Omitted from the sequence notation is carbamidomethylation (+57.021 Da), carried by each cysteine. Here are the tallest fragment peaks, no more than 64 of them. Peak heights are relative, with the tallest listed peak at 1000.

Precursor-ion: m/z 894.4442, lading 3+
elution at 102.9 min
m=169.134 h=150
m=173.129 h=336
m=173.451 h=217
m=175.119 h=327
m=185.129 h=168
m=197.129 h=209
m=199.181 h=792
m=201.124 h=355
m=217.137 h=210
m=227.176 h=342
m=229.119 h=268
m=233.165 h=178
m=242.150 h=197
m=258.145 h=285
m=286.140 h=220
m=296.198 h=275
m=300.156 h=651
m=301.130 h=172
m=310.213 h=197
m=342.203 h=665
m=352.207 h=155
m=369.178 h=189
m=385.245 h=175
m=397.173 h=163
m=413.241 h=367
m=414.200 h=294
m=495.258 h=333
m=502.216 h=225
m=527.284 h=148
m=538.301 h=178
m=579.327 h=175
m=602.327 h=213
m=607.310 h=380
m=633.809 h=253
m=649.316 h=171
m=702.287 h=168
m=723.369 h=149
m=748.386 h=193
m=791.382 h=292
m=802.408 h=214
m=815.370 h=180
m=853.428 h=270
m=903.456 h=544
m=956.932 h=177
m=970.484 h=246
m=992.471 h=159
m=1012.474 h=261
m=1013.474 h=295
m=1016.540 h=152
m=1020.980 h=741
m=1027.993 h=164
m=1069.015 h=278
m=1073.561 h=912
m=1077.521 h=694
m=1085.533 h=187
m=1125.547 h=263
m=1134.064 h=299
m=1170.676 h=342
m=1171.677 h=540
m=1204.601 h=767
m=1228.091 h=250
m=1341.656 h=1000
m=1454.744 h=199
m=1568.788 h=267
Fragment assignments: 175.119 = y1 +R, 602.327 = y5, 802.408 = y7 +AE, 903.456 = y8 +T, 1016.540 = y9 +I, 1073.561 = y10 +G, 1204.601 = y11 +M, 1341.656 = y12 +H, 1454.744 = y13 +I, 1568.788 = y14 +N, 853.428 = y15²⁺ +H, 970.484 = y17²⁺ +AY, 1027.993 = y18²⁺ +D, 1228.091 = y22²⁺, 227.176 = b2 +IL, 342.203 = b3 +D, 413.241 = b4 +A, 199.181 = a2, 385.245 = a4, 300.156 = internal-LDA
Sequence: ILDALTDAYHNIHMGITAENIAER 0.90
PTMs: none | Share of listed intensity explained: 43% | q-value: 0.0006 | Protein: Acetyl-CoA C-acetyltransferase (atoB, D5RE94) | Position in protein: 145-168 | Neutral mass: 2680.311 Da | Order taken from the database: L5-T6, A8-Y9, A18-E19, N20-E23

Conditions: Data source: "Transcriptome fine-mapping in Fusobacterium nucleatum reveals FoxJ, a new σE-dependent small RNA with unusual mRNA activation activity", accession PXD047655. Taxon: Fusobacterium nucleatum subsp. nucleatum ATCC 23726. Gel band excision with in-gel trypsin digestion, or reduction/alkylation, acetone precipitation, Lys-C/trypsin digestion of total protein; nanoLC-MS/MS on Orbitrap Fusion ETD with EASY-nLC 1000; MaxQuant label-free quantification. The sample: strain: ATCC 23726; material: cells; genome: NZ_CP028109.1. Digestion protease: trypsin. The fragmentation method was HCD, and the measurements were made on Orbitrap Fusion.